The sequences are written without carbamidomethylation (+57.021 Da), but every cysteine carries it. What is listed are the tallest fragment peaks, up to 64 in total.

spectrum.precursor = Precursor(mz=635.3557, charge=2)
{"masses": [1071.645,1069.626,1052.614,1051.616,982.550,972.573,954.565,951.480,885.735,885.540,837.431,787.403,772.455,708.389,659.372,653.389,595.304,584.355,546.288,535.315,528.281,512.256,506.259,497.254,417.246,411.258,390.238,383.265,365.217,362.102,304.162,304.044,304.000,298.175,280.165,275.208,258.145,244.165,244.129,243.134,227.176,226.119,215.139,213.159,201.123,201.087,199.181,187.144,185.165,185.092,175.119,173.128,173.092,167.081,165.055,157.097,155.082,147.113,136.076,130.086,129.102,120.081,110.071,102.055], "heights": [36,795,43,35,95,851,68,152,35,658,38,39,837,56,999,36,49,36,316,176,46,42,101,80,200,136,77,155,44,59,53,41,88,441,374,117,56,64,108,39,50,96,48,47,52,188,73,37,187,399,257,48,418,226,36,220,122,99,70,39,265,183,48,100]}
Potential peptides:
- AEPSLILELER (confidence 99%)
PTMs: none
Precursor error: -0.6 ppm
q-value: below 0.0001
From protein: Small ribosomal subunit protein bS6 (rpsF, A0AAI8MLE7)
Measured neutral mass: 1268.697 Da
Order not fixed by the main ion series: A1-E2
Marked peaks:
- 175.119: y1
- 304.162: y2
- 417.246: y3
- 546.288: y4
- 659.372: y5
- 772.455: y6
- 885.540: y7
- 972.573: y8
- 1069.626: y9
- 535.315: y9^2
- 201.087: b2
- 528.281: y4-H2O
- 954.565: y8-H2O
- 1051.616: y9-H2O
- 173.092: a2
- 157.097: internal-PS-CO
- 167.081: internal-PS-H2O
- 173.128: internal-SL-CO
- 185.092: internal-PS
- 199.181: internal-LI-CO
- 201.123: internal-SL
- 215.139: internal-LE-CO
- 227.176: internal-LI
- 243.134: internal-LE
- 280.165: internal-PSL-H2O
- 298.175: internal-PSL
- 411.258: internal-PSLI
- 653.389: internal-PSLILE
- 102.055: E immonium
- 1052.614: y9-H2O+i

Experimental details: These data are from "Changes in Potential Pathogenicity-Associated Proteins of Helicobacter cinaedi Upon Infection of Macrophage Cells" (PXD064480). In terms of species, the sample is from Helicobacter cinaedi CCUG 18818 = ATCC BAA-847. The sample: strain: ATCC BAA-847. The protease used was trypsin. Recorded on Q Exactive HF.